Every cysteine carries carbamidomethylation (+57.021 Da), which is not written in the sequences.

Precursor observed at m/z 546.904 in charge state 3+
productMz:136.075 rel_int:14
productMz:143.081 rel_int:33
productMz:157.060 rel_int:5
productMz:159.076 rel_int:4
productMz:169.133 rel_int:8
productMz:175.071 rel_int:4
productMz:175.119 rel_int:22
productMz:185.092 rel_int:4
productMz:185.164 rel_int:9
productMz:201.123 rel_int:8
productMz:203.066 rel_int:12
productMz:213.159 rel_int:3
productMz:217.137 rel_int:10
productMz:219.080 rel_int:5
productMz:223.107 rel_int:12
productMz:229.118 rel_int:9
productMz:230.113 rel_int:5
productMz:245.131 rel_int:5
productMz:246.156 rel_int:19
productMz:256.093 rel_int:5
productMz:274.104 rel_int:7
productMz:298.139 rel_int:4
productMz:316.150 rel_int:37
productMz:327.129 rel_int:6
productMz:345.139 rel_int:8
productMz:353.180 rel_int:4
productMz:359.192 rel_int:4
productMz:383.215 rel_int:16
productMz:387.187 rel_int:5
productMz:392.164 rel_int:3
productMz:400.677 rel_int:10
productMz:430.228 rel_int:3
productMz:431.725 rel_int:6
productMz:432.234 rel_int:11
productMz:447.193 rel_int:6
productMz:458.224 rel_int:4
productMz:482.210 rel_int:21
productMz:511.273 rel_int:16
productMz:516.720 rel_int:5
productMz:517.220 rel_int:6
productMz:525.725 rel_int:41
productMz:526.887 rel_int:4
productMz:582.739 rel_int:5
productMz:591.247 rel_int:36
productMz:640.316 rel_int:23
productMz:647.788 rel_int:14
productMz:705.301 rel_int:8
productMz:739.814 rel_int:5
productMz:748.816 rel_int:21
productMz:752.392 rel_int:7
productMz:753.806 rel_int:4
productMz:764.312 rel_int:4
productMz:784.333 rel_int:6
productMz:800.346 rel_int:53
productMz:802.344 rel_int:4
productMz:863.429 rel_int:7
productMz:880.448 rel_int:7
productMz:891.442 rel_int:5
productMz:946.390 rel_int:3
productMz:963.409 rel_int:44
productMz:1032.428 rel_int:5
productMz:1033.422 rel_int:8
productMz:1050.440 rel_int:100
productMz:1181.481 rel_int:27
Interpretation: AASDLMSYCEQHAR [secure]
PTMs: only the fixed ones | Formula: C66H103N21O24S2 | Monoisotopic mass: 1637.6926 Da | Explained intensity: 86% | Cleavages seen: 13 of 13 | Protein match: Guanine nucleotide-binding protein G(I)/G(S)/G(O) subunit gamma-7 (GNG7, O60262) | Protein's organism: Homo sapiens | Neutral mass: 1637.690 Da
Explained peaks:
immonium Y 136.075
b2 143.081
int AS 159.076
int SD-CO 175.071
y1 175.119
int DL-CO 201.123
int SD 203.066
int LM-CO 217.137
int MS 219.080
int DL 229.118
b3 230.113
int LM 245.131
y2 246.156
int ASD-H2O 256.093
int ASD 274.104
int SDL-H2O 298.139
int SDL 316.150
b4-H2O 327.129
b4 345.139
y3 383.215
int ASDL 387.187
y6-NH3^2 392.164
y6^2 400.677
a5 430.228
int SDLM 447.193
b5 458.224
y7^2 482.210
y4 511.273
y8-H2O^2 516.720
y8-H2O^2 iso1 517.220
y8^2 525.725
y9^2 591.247
y5 640.316
y10^2 647.788
y11^2 705.301
y12-H2O^2 739.814
y12^2 748.816
y13^2 784.333
y6 800.346
y7-NH3 946.390
y7 963.409
y8-H2O 1032.428
y8-NH3 1033.422
y8 1050.440
y9 1181.481

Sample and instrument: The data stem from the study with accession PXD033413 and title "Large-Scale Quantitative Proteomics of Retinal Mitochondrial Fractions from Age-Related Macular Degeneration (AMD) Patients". The origin of the sample is Homo sapiens. Conditions of this sample: material: retinal pigment epithelium, organelle-enriched fraction; clinical group: early AMD (Minnesota Grading System stage 2). Peptides were generated by digestion with trypsin. The measurements were made on Orbitrap Fusion Lumos.